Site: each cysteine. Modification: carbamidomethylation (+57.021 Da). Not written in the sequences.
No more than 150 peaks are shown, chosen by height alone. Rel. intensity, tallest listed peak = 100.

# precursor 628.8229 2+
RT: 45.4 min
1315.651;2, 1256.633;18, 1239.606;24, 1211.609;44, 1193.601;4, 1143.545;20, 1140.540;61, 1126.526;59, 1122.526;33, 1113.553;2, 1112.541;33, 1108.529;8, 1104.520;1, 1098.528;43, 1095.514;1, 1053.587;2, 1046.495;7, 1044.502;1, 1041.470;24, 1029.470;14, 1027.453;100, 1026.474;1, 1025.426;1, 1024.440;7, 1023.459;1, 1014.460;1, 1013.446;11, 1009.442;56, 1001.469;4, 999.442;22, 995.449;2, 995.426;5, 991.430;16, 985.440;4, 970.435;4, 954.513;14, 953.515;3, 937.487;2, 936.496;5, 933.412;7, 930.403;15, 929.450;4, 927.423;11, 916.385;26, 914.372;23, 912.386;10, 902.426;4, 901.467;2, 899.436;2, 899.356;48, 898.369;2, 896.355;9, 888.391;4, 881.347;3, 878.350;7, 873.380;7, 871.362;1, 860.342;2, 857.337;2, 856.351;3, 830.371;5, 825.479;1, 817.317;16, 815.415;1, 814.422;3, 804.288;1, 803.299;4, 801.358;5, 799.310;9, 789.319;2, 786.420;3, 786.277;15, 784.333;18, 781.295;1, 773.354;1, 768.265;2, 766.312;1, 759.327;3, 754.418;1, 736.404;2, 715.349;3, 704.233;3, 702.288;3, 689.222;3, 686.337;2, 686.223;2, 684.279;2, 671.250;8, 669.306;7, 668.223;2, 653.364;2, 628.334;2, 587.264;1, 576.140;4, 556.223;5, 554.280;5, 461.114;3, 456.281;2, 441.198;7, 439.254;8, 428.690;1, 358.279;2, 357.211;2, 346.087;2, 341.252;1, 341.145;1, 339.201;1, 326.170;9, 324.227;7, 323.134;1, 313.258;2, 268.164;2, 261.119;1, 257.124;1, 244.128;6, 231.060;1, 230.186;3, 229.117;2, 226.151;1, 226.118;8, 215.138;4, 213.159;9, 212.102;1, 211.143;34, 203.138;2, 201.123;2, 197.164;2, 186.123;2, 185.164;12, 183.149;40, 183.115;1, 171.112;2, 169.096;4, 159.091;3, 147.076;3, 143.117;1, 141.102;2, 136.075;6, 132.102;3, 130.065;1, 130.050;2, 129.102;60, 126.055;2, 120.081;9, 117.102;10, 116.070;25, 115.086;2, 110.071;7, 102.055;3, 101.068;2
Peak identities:
- y1 +V-(-0.98), 117.10
- y2 +I, 230.19
- y3 +K, 358.28
- y8, 933.41
- y9 +L, 1046.50
- y10 +P, 1143.55
- b2 +LP, 211.14
- b3 +L, 324.23
- b4 +D, 439.25
- b5 +D, 554.28
- b6 +D, 669.31
- b7 +D, 784.33
- b8 +D, 899.36
- b9 +K, 1027.45
- b10 +I, 1140.54
- y3-NH3, 341.25
- y4-NH3, 456.28
- y6-NH3, 686.34
- y7-NH3, 801.36
- y8-NH3, 916.39
- y9-NH3, 1029.47
- y10-NH3, 1126.53
- b8-H2O, 881.35
- b9-H2O, 1009.44
- b10-H2O, 1122.53
- a2, 183.15
- a8, 871.36
- a10, 1112.54
- prec, 1256.63
- LD-CO internal, 201.12
- LD internal, 229.12
- DD internal, 231.06
- DK internal, 244.13
- PLD internal, 326.17
- DDD internal, 346.09
- DKI internal, 357.21
- PLDD internal, 441.20
- DDDD internal, 461.11
- PLDDD internal, 556.22
- PLDDDD internal, 671.25
- a10 isotope, 1113.55
Leading candidate: LPLDDDDDKIV-(-0.98), firm
Calculated mass: 1255.6296 Da
Precursor mass error: +1.3 ppm
Intensity explained: 51%
Bonds covered: 10 of 10
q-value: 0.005
Precursor neutral mass: 1255.631 Da

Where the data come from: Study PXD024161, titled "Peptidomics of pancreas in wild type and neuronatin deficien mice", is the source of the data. Sample species: Mus musculus. Conditions of this sample: material: pancreas; extract: peptides, guanidine HCl extraction and solid phase extraction, reduced and alkylated. Prep note: protease digestion skipped. Data were collected on Q Exactive.